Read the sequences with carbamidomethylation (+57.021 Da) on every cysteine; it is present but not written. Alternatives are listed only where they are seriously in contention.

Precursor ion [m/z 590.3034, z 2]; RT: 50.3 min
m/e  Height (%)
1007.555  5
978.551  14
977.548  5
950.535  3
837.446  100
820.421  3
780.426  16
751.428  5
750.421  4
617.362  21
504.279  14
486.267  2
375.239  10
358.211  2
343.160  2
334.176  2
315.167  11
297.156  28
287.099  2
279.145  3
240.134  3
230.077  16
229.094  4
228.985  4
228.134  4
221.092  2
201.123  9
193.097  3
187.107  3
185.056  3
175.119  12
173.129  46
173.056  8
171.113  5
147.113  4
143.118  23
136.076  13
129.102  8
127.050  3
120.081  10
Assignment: GDGIGYLESIR (prob. 0.99)
Calculated monoisotopic mass: 1178.5932 Da; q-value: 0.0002; Residues the ladder does not order: G1-D2, S9-I10
Peak labels: [(136.076, "imm. Y"), (143.118, "GI-CO internal"), (171.113, "GI internal"), (173.056, "b2"), (173.129, "SI-CO internal"), (175.119, "y1"), (193.097, "GY-CO internal"), (201.123, "SI internal"), (221.092, "GY internal"), (228.134, "GIG internal"), (230.077, "b3"), (315.167, "a4"), (334.176, "IGY internal"), (343.160, "b4"), (358.211, "y3-NH3"), (375.239, "y3"), (486.267, "y4-H2O"), (504.279, "y4"), (617.362, "y5"), (780.426, "y6"), (820.421, "y7-NH3"), (837.446, "y7"), (950.535, "y8"), (1007.555, "y9")]

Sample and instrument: Recorded for this sample: organism: Metallosphaera javensis; material: whole cells; treatment: none (host monoculture). Proteolysis: trypsin. Peptides were fragmented with HCD and the spectra were recorded on Orbitrap Exploris 480.